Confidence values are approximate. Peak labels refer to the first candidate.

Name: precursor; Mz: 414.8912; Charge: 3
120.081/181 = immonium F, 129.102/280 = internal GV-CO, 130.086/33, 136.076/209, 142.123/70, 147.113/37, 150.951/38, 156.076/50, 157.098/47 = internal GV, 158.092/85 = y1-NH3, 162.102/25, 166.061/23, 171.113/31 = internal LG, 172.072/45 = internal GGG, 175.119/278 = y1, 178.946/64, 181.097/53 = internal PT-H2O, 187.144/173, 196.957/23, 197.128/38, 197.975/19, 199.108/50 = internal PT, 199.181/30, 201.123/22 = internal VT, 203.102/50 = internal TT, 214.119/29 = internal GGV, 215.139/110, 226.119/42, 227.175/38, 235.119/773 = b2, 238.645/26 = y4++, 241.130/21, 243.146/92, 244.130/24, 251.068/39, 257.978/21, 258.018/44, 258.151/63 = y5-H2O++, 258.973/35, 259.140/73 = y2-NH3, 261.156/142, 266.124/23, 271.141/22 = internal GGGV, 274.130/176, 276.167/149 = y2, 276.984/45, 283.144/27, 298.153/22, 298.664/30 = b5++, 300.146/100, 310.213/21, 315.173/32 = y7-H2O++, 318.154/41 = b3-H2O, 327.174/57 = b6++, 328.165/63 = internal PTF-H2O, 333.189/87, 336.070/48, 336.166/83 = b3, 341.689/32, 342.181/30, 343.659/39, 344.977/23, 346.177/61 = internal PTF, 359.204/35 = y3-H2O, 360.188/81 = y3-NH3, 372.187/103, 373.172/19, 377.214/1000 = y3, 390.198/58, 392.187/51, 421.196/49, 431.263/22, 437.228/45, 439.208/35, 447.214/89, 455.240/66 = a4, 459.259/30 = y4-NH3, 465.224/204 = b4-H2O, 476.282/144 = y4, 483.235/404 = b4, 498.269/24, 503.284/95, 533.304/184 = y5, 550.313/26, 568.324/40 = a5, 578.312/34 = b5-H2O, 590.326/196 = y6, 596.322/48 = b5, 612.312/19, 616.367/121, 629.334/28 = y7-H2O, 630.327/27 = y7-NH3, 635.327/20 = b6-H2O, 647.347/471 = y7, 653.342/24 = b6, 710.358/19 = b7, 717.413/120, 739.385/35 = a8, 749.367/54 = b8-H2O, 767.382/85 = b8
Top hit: HPTFLGGGVTTR
Est. probability: 0.99
Modifications: none
Elemental formula: C55H87N17O16
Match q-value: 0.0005

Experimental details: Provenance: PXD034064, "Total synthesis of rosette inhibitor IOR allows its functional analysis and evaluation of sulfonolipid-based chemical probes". Proteolysis was carried out with trypsin.